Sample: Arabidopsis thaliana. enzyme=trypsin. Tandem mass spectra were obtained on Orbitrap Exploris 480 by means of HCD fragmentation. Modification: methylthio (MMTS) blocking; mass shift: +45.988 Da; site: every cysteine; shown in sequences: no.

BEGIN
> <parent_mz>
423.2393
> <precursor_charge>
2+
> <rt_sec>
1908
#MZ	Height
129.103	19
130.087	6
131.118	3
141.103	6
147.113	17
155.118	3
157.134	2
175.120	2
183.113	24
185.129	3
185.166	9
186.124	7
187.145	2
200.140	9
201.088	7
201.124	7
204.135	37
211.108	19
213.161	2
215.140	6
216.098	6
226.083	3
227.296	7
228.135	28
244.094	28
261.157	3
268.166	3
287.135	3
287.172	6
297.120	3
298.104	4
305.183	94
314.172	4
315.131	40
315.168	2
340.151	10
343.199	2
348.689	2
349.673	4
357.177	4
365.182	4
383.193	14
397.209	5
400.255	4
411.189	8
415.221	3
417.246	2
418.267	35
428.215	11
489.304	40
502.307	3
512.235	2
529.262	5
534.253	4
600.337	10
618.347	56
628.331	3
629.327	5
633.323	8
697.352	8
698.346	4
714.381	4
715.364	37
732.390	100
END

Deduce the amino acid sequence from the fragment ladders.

The precursor at m/z 423.2393, charge 2+, has a neutral mass of 844.464 Da.

Reading the y ions from the C-terminus, with water plus a proton (19.018) as the start:
y1 147.113: +128.095 = K
y2 204.135: +57.022 = G
y3 305.183: +101.048 = T
y4 418.267: +113.084 = L/I
y5 489.304: +71.037 = A
y6 618.347: +129.043 = E
y7 732.390: +114.043 = N
Final y -> MH+: 113.08 = L/I

b ions, from the N-terminus, starting at a proton (1.007):
b2 228.135: +227.128 = a gap (could be A + R, or L/I + N, or Q + V, in either order)
b3 357.177: +129.042 = E
b4 428.215: +71.038 = A

Peptide matched to the spectrum: INEAITGK, computed mass 844.465 Da. Caveat: nothing in these steps tells L from I.

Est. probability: 99%
Annotated peaks: 147.113 (y1) | 204.135 (y2) | 305.183 (y3) | 418.267 (y4) | 489.304 (y5) | 618.347 (y6) | 732.390 (y7) | 228.135 (b2) | 357.177 (b3) | 428.215 (b4) | 129.103 (y1-H2O) | 130.087 (y1-NH3) | 186.124 (y2-H2O) | 287.172 (y3-H2O) | 400.255 (y4-H2O) | 201.124 (y4-NH3(2+)) | 600.337 (y6-H2O) | 714.381 (y7-H2O) | 715.364 (y7-NH3) | 211.108 (b2-NH3) | 340.151 (b3-NH3) | 411.189 (b4-NH3) | 200.140 (a2) | 157.134 (internal AI-CO) | 185.129 (internal AI) | 187.145 (internal IT-CO) | 201.088 (internal EA) | 215.140 (internal IT) | 216.098 (internal NE-CO) | 226.083 (internal NE-H2O) | 244.094 (internal NE) | 297.120 (internal NEA-H2O) | 314.172 (internal EAI) | 315.131 (internal NEA) | 343.199 (internal AITG) | 415.221 (internal EAIT)